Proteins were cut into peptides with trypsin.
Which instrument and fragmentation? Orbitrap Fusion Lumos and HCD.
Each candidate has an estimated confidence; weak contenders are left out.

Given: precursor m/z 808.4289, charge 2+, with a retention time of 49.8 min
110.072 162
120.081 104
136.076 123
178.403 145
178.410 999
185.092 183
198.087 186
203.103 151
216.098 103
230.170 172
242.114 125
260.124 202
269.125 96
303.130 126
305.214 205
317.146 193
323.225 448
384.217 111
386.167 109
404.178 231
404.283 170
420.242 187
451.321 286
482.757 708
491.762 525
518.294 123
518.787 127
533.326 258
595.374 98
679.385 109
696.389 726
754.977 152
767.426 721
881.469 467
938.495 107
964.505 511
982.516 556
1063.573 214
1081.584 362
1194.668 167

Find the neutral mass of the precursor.
M = (m/z − 1.00728) × 2 = 1614.843 Da.

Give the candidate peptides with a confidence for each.
(tmtpro)-DLYANTVLSGGTT [0.99]

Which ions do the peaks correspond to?
b3	696.39
b4	767.43
b6	982.52
b6-H2O	964.51
b5	881.47
b7	1081.58
b2	533.33
y5-H2O	404.18
b7-H2O	1063.57
intact tag	305.21
y3-H2O	260.12
y4-H2O	317.15
b1	420.24
internal NT-H2O	198.09
b8	1194.67
y2-H2O	203.10
internal SGGT	303.13
imm. Y	136.08
internal NT	216.10